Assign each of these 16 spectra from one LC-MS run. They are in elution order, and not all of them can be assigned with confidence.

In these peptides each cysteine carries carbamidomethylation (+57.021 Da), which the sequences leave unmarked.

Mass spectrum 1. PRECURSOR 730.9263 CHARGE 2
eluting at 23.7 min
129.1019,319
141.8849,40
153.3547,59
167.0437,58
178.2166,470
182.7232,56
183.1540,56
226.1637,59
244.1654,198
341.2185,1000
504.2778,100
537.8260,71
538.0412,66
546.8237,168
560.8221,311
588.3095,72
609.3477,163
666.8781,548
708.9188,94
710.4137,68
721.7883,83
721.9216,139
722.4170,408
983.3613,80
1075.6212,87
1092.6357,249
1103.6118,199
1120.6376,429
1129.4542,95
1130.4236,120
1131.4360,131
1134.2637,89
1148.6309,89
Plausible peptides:
1. RRHQQTVTIPPK, fairly confident, 90%
Theoretical neutral mass: 1459.8372 Da
Bond coverage: 3 of 11
Peak assignments: 244.1654: y2 | 341.2185: y3 | 504.2778: b8²⁺ | 1120.6376: b9 | 560.8221: b9²⁺ | 609.3477: b10²⁺ | 129.1019: y1-H2O | 1103.6118: b9-NH3 | 1092.6357: a9 | 721.9216: prec-H2O²⁺ | 722.4170: prec-NH3²⁺

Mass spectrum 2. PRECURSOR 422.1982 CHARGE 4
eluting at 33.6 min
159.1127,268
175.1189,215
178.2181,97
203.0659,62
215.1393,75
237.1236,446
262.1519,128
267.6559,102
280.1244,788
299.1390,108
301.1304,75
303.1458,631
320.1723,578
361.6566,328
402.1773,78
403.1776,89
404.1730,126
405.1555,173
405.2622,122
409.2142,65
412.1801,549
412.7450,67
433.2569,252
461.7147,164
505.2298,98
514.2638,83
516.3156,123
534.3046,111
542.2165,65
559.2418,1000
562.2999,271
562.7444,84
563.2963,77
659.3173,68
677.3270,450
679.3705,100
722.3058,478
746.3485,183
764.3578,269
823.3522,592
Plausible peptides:
1. YRLEDSVTYHCSR, confident, 99%
Theoretical neutral mass: 1684.7628 Da
Bond coverage: 10 of 12
Peak assignments: 175.1189: y1 | 262.1519: y2 | 559.2418: y4 | 280.1244: y4²⁺ | 722.3058: y5 | 361.6566: y5²⁺ | 823.3522: y6 | 412.1801: y6²⁺ | 461.7147: y7²⁺ | 505.2298: y8²⁺ | 562.7444: y9²⁺ | 320.1723: b2 | 433.2569: b3 | 562.2999: b4 | 677.3270: b5 | 764.3578: b6 | 404.1730: y3-H2O | 405.1555: y3-NH3 | 542.2165: y4-NH3 | 403.1776: y6-H2O²⁺ | 303.1458: b2-NH3 | 659.3173: b5-H2O | 746.3485: b6-H2O | 405.2622: a3 | 534.3046: a4 | 203.0659: DS internal | 301.1304: YH internal | 402.1773: TYH internal | 514.2638: RLED internal

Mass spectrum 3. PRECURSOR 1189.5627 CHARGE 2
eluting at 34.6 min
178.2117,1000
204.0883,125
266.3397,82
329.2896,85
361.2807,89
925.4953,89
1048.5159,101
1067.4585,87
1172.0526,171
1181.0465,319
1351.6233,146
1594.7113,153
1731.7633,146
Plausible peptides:
1. QLNYKHQDGSYSTFGEKYGR, tentative, 60%
Peak assignments: 1351.6233: y12 | 1594.7113: y14 | 1731.7633: y15 | 1181.0465: prec-NH3²⁺

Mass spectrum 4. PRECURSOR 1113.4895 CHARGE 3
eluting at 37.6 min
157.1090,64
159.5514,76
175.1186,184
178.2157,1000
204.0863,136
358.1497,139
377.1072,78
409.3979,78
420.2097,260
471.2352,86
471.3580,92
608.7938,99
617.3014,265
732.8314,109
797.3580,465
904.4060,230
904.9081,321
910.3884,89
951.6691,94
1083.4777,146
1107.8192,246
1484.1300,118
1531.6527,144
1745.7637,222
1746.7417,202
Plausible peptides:
1. GYHLNEEGTRCVDVDECAPPAEPCGRGHR, fairly confident, 90%
Theoretical neutral mass: 3337.4411 Da
Bond coverage: 8 of 28
Peak assignments: 175.1186: y1 | 420.2097: y7²⁺ | 617.3014: y11²⁺ | 732.8314: y13²⁺ | 797.3580: y14²⁺ | 904.4060: y16²⁺ | 358.1497: b3 | 471.2352: b4 | 1531.6527: b13 | 1745.7637: b15 | 157.1090: y1-H2O | 608.7938: y11-NH3²⁺ | 1107.8192: prec-NH3³⁺ | 904.9081: y16²⁺+i

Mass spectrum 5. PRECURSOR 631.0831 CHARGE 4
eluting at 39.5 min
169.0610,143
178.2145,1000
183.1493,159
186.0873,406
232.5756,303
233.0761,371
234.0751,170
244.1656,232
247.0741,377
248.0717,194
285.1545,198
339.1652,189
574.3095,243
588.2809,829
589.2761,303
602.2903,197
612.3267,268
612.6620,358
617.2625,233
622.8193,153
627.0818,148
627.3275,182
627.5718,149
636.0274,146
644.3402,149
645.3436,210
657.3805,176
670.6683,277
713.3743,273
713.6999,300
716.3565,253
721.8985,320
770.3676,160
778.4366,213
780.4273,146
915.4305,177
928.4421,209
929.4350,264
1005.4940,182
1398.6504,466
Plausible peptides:
1. GQVVKGSVFLRNPSHNNVPCSPK, fairly confident, 90%
Theoretical neutral mass: 2520.3020 Da
Bond coverage: 9 of 22
Peak assignments: 244.1656: y2 | 588.2809: y5 | 915.4305: y8 | 1005.4940: y18²⁺ | 670.6683: y18³⁺ | 713.3743: y19³⁺ | 186.0873: b2 | 285.1545: b3 | 574.3095: b16³⁺ | 612.3267: b17³⁺ | 645.3436: b18³⁺ | 169.0610: b2-NH3 | 612.6620: b17³⁺+i

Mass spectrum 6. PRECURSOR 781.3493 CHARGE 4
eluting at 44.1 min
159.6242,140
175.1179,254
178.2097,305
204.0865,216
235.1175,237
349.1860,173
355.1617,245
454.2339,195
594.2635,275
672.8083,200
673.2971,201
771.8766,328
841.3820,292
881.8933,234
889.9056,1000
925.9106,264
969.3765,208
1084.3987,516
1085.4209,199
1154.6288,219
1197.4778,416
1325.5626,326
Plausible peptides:
1. CPCLHQGKEYAPGEAVKIDCNTCVCR, fairly confident, 90%
Theoretical neutral mass: 3121.3660 Da
Bond coverage: 7 of 25
Peak assignments: 175.1179: y1 | 969.3765: y7 | 1084.3987: y8 | 1197.4778: y9 | 1325.5626: y10 | 841.3820: y14²⁺ | 889.9056: y15²⁺ | 355.1617: APGE internal | 454.2339: PGEAV internal

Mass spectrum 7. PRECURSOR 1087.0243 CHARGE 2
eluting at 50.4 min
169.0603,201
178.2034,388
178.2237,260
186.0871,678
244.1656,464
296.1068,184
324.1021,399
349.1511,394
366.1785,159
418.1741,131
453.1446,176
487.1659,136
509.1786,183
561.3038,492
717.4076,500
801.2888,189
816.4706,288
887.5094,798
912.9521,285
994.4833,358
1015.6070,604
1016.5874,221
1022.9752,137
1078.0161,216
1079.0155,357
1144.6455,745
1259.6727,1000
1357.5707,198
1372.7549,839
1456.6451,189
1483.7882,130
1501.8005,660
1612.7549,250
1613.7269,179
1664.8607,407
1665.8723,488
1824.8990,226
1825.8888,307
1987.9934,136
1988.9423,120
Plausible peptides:
1. GQYCYELDEKAVRPGYPK, confident, 99%
Theoretical neutral mass: 2172.0310 Da
Bond coverage: 13 of 17
Peak assignments: 244.1656: y2 | 561.3038: y5 | 717.4076: y6 | 816.4706: y7 | 887.5094: y8 | 1015.6070: y9 | 1144.6455: y10 | 1259.6727: y11 | 1372.7549: y12 | 1501.8005: y13 | 1664.8607: y14 | 1824.8990: y15 | 912.9521: y15²⁺ | 994.4833: y16²⁺ | 186.0871: b2 | 349.1511: b3 | 509.1786: b4 | 801.2888: b6 | 1357.5707: b11 | 1456.6451: b12 | 1612.7549: b13 | 1483.7882: y13-H2O | 169.0603: b2-NH3 | 1078.0161: prec-H2O²⁺ | 296.1068: YC-CO internal | 324.1021: YC internal | 453.1446: CYE internal | 487.1659: YCY internal | 1665.8723: y14+i | 1825.8888: y15+i

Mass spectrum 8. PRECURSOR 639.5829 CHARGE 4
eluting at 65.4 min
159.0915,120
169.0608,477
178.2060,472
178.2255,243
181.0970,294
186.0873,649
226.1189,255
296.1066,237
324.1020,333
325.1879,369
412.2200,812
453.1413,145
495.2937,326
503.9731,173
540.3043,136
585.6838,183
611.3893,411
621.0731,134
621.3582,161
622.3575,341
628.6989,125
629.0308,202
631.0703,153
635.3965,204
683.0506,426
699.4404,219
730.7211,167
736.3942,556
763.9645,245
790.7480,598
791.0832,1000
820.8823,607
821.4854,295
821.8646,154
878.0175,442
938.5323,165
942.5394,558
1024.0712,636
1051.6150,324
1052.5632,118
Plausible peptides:
1. GQYCYELDEKAVRPGYPKLIR, fairly confident, 90%
Theoretical neutral mass: 2554.3002 Da
Bond coverage: 9 of 20
Peak assignments: 635.3965: y11²⁺ | 699.4404: y12²⁺ | 763.9645: y13²⁺ | 821.4854: y14²⁺ | 878.0175: y15²⁺ | 585.6838: y15³⁺ | 942.5394: y16²⁺ | 628.6989: y16³⁺ | 1024.0712: y17²⁺ | 683.0506: y17³⁺ | 736.3942: y18³⁺ | 790.7480: y19³⁺ | 186.0873: b2 | 169.0608: b2-NH3 | 296.1066: YC-CO internal | 324.1020: YC internal | 453.1413: CYE internal | 629.0308: y16³⁺+i | 791.0832: y19³⁺+i

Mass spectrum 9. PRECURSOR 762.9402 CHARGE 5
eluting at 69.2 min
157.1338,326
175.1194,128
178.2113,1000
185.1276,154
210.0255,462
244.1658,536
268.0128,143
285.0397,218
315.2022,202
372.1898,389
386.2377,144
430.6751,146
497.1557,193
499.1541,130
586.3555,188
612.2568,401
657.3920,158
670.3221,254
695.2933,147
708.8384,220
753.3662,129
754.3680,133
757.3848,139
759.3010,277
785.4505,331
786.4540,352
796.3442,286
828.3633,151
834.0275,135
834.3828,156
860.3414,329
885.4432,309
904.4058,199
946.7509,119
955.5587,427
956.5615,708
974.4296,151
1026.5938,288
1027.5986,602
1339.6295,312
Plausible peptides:
1. KCQSWSSMTPHWHEKTPENFPNAGLTM(ox)NYCR, tentative, 60%
Peak assignments: 175.1194: y1 | 612.2568: y4 | 759.3010: y5 | 860.3414: y6 | 430.6751: y6²⁺ | 946.7509: b24³⁺ | 695.2933: y5-CH4SO | 796.3442: y6-CH4SO

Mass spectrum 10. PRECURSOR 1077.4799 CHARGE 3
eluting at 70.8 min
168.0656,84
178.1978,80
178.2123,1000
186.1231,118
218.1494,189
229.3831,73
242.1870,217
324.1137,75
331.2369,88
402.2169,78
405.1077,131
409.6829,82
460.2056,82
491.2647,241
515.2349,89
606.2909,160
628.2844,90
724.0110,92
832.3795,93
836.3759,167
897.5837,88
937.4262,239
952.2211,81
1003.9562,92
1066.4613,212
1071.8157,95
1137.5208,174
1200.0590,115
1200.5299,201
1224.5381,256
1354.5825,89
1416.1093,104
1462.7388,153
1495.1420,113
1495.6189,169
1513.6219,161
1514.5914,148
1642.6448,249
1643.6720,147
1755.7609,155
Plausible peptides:
1. LKCDEWSVNSAGKIECESAETTEDCIAK, confident, 99%
Theoretical neutral mass: 3229.4213 Da
Bond coverage: 16 of 27
Peak assignments: 218.1494: y2 | 331.2369: y3 | 491.2647: y4 | 606.2909: y5 | 836.3759: y7 | 937.4262: y8 | 1066.4613: y9 | 1137.5208: y10 | 1224.5381: y11 | 1513.6219: y13 | 1642.6448: y14 | 1755.7609: y15 | 1200.0590: y22²⁺ | 1495.1420: y26²⁺ | 242.1870: b2 | 402.2169: b3 | 832.3795: b6 | 460.2056: b7²⁺ | 1003.9562: b17²⁺ | 409.6829: y7-H2O²⁺ | 1495.6189: y13-H2O | 628.2844: b5-H2O | 1071.8157: prec-NH3³⁺ | 186.1231: GK internal | 405.1077: CDE internal

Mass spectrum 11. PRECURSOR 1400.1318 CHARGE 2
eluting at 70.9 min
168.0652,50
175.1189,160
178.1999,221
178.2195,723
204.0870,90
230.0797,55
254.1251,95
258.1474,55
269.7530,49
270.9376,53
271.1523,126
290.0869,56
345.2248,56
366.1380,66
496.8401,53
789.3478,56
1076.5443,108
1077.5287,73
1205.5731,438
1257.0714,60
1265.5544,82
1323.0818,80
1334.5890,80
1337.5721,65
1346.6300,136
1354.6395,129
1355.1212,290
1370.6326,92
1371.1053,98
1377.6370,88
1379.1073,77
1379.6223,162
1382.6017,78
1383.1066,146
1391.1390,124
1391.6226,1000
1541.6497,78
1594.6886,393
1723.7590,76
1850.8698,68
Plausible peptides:
1. NRPANHCVYFYGDEISFSCHGIR, fairly confident, 90%
Theoretical neutral mass: 2798.2442 Da
Bond coverage: 6 of 22
Peak assignments: 175.1189: y1 | 345.2248: y3 | 1076.5443: y9 | 1205.5731: y10 | 1377.6370: y12 | 271.1523: b2 | 1594.6886: b13 | 1723.7590: b14 | 1334.5890: y22-NH3²⁺ | 254.1251: b2-NH3 | 789.3478: b13-NH3²⁺ | 1391.1390: prec-H2O²⁺ | 1391.6226: prec-NH3²⁺

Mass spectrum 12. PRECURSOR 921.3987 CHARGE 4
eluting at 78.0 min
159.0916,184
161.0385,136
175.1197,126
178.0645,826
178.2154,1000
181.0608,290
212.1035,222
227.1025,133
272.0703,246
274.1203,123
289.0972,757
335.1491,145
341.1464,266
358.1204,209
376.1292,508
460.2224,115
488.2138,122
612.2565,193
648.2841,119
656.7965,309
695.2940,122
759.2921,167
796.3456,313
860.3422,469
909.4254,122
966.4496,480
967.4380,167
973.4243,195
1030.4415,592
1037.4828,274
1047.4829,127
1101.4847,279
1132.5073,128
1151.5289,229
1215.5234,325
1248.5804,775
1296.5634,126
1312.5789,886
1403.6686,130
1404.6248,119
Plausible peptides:
1. CQSWSSMTPHWHEKTPENFPNAGLTM(ox)NYCR, fairly confident, 90%
Theoretical neutral mass: 3681.5646 Da
Bond coverage: 12 of 29
Peak assignments: 175.1197: y1 | 335.1491: y2 | 612.2565: y4 | 759.2921: y5 | 860.3422: y6 | 973.4243: y7 | 1030.4415: y8 | 1101.4847: y9 | 1215.5234: y10 | 1312.5789: y11 | 656.7965: y11²⁺ | 289.0972: b2 | 376.1292: b3 | 695.2940: y5-CH4SO | 796.3456: y6-CH4SO | 909.4254: y7-CH4SO | 966.4496: y8-CH4SO | 1037.4828: y9-CH4SO | 1151.5289: y10-CH4SO | 1248.5804: y11-CH4SO | 648.2841: y11-NH3²⁺ | 272.0703: b2-NH3 | 358.1204: b3-H2O | 212.1035: PN internal | 227.1025: PE internal | 274.1203: SW internal | 341.1464: PEN internal | 488.2138: PENF internal | 159.0916: immonium W

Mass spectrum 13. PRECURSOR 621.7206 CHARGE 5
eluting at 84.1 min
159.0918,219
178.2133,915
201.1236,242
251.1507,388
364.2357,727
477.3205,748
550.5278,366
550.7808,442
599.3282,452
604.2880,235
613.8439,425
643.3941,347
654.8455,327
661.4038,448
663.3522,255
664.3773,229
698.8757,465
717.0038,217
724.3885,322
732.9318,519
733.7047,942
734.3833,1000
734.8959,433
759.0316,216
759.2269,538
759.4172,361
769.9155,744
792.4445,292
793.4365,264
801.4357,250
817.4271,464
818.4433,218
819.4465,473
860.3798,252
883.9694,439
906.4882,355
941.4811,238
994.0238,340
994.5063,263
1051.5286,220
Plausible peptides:
1. IHILPSMNPDGYEVAAAQGPNKHGYLVGR, confident, 99%
Theoretical neutral mass: 3103.5662 Da
Bond coverage: 16 of 28
Peak assignments: 664.3773: y6 | 801.4357: y7 | 599.3282: y11²⁺ | 663.3522: y12²⁺ | 698.8757: y13²⁺ | 769.9155: y15²⁺ | 819.4465: y16²⁺ | 883.9694: y17²⁺ | 994.0238: y19²⁺ | 1051.5286: y20²⁺ | 733.7047: y21³⁺ | 251.1507: b2 | 364.2357: b3 | 477.3205: b4 | 661.4038: b6 | 792.4445: b7 | 906.4882: b8 | 654.8455: y12-NH3²⁺ | 643.3941: b6-H2O | 550.7808: b10-H2O²⁺

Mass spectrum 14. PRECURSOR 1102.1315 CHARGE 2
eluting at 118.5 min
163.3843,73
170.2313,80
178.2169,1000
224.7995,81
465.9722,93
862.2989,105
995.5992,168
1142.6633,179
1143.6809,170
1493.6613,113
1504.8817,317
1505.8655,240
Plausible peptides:
1. GLIAALCPHKFPALQNLALR, tentative, 60%
Peak assignments: 995.5992: y9 | 1142.6633: y10 | 1504.8817: y13

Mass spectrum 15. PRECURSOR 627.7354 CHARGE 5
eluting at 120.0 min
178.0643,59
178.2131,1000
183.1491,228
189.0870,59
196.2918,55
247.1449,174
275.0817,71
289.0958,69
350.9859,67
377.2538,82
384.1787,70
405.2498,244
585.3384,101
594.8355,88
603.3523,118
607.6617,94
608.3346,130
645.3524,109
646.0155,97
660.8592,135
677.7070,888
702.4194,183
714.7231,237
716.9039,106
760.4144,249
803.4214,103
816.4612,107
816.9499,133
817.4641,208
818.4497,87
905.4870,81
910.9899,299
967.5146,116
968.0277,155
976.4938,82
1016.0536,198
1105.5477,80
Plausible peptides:
1. KIYPTVNCQPLGMISLMKRPPGFSPFR, fairly confident, 90%
Theoretical neutral mass: 3133.6391 Da
Bond coverage: 12 of 26
Peak assignments: 594.8355: y10²⁺ | 716.9039: y12²⁺ | 760.4144: y13²⁺ | 816.9499: y14²⁺ | 910.9899: y16²⁺ | 607.6617: y16³⁺ | 645.3524: y17³⁺ | 1016.0536: y18²⁺ | 677.7070: y18³⁺ | 405.2498: b3 | 603.3523: b5 | 702.4194: b6 | 816.4612: b7 | 976.4938: b8 | 585.3384: b5-H2O | 377.2538: a3 | 275.0817: NC internal | 289.0958: CQ internal

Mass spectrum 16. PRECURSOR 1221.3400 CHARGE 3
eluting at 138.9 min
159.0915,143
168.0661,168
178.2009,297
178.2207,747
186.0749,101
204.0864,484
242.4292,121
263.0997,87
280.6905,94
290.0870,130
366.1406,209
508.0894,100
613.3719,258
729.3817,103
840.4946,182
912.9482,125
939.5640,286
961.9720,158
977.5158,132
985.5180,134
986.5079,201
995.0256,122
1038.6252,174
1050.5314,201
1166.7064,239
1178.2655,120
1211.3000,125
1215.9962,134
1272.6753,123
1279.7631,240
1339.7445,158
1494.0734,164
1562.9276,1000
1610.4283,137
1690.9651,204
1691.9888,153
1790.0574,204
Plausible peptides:
1. VTGWGNLKETWTTNVGKVQPSVLQVVNLPIVER, fairly confident, 90%
Theoretical neutral mass: 3660.9992 Da
Bond coverage: 10 of 32
Peak assignments: 613.3719: y5 | 840.4946: y7 | 939.5640: y8 | 1038.6252: y9 | 1166.7064: y10 | 1279.7631: y11 | 1562.9276: y14 | 1690.9651: y15 | 1790.0574: y16 | 985.5180: b9 | 986.5079: b18²⁺ | 1050.5314: b19²⁺ | 977.5158: b18-H2O²⁺ | 159.0915: immonium W

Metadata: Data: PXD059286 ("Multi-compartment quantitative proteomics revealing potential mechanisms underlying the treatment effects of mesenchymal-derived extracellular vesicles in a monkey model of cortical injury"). Species: Macaca mulatta. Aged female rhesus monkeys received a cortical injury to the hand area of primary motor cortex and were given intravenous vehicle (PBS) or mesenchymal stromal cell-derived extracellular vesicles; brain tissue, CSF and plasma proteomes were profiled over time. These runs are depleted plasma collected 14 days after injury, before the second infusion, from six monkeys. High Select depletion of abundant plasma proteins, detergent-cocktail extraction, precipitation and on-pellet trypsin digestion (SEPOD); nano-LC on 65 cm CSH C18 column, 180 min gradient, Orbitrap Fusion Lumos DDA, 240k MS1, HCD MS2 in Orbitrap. Conditions of this sample: material: depleted plasma; health: cortical injury of primary motor cortex; time: 14 days after injury (before second infusion). Peptides were generated by digestion with trypsin. The spectra come from Orbitrap Fusion Lumos, and fragmentation was by HCD.